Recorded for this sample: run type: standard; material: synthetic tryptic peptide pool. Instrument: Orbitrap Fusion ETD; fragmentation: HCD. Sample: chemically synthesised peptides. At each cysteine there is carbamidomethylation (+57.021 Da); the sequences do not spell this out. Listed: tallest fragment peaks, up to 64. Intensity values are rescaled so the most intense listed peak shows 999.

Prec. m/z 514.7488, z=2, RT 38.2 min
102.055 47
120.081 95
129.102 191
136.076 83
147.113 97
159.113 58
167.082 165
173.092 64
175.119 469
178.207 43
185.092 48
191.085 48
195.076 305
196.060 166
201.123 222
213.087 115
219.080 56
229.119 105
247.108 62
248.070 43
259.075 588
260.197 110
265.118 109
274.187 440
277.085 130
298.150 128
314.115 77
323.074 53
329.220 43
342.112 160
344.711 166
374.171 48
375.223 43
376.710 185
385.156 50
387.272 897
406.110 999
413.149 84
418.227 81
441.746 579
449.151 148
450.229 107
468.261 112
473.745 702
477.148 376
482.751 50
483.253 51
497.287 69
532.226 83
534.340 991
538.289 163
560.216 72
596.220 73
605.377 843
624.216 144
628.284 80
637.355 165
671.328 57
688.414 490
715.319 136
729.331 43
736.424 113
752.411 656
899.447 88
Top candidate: EM[Oxidation]M[Oxidation]AFLVR [very strong, 99%]
Modifications: oxidation on M2 and oxidation on M3
Calculated mass: 1027.4831 Da
Cleavages seen: 7 of 7
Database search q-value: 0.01
Precursor neutral mass: 1027.483 Da
Peak labels:
102.055 47 a1
120.081 95 Imm-F
129.102 191 unassigned
136.076 83 unassigned
147.113 97 unassigned
159.113 58 unassigned
167.082 165 unassigned
173.092 64 unassigned
175.119 469 y1
178.207 43 unassigned
185.092 48 unassigned
191.085 48 int. M[Oxidation]A-CO
195.076 305 unassigned
196.060 166 unassigned
201.123 222 unassigned
213.087 115 b2-CH4SO
219.080 56 int. M[Oxidation]A
229.119 105 unassigned
247.108 62 unassigned
248.070 43 unassigned
259.075 588 b2-H2O
260.197 110 unassigned
265.118 109 unassigned
274.187 440 y2
277.085 130 b2
298.150 128 unassigned
314.115 77 unassigned
323.074 53 unassigned
329.220 43 unassigned
342.112 160 unassigned
344.711 166 y6-CH4SO^2+
374.171 48 unassigned
375.223 43 unassigned
376.710 185 y6^2+
385.156 50 unassigned
387.272 897 y3
406.110 999 b3-H2O
413.149 84 unassigned
418.227 81 y7-CH4SO^2+
441.746 579 unassigned
449.151 148 unassigned
450.229 107 y7^2+
468.261 112 unassigned
473.745 702 unassigned
477.148 376 b4-H2O
482.751 50 parent-CH4SO^2+
483.253 51 parent-CH4SO^2+ iso1
497.287 69 unassigned
532.226 83 unassigned
534.340 991 y4
538.289 163 unassigned
560.216 72 unassigned
596.220 73 unassigned
605.377 843 y5
624.216 144 b5-H2O
628.284 80 unassigned
637.355 165 unassigned
671.328 57 unassigned
688.414 490 y6-CH4SO
715.319 136 unassigned
729.331 43 unassigned
736.424 113 unassigned
752.411 656 y6
899.447 88 y7